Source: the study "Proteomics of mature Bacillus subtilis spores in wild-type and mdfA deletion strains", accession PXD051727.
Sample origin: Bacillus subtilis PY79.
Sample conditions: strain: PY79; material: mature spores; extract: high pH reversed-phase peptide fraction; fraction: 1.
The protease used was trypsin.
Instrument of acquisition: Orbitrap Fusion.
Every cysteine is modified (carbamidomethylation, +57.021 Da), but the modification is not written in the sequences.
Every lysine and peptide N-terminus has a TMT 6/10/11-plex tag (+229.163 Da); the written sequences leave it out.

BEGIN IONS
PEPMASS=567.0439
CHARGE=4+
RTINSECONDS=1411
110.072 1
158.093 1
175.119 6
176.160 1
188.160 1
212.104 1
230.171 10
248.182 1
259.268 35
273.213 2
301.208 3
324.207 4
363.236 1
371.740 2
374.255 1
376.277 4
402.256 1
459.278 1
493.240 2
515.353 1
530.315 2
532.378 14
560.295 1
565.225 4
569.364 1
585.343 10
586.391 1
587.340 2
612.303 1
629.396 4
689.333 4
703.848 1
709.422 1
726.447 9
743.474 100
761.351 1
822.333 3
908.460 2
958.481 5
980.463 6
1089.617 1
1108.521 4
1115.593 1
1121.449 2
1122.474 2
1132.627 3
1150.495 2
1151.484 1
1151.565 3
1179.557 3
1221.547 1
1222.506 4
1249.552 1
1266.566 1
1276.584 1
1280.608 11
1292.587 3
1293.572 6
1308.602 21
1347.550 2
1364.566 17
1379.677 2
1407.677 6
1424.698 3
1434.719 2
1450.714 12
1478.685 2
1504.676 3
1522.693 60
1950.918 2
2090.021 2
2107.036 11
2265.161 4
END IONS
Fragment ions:
- y1 +R, 175.119
- y2 +K, 532.378
- y4 +PN, 743.474
- b1 +A, 301.208
- b2 +T, 402.256
- b3 +G, 459.278
- b4 +A, 530.315
- b5 +G, 587.340
- b8 +QQD[+21.9819], 980.463
- b9 +Q, 1108.521
- b10 +A, 1179.557
- b11 +E, 1308.602
- b12 +V, 1407.677
- b13 +D, 1522.693
- y1-NH3, 158.093
- y2-NH3, 515.353
- y3-NH3, 629.396
- y4-NH3, 726.447
- b13-H2O, 1504.676
- a1, 273.213
- a10, 1151.565
- a11, 1280.608
- a12, 1379.677
- p, 2265.161
- internal PN, 212.104
- internal PNK, 569.364
- cleaved tag, 230.171
Peptide: ATGAGQQDQAEVDPNKR with a sodium ion in place of a proton (+21.982 Da) (unlocalised)
ID confidence: 90%
Runners-up: n/a
Protein: Dihydrolipoyllysine-residue acetyltransferase component of pyruvate dehydrogenase complex (pdhC, P21883)
Protein positions: 123-139
Species: Bacillus subtilis
Observed mass: 2264.146 Da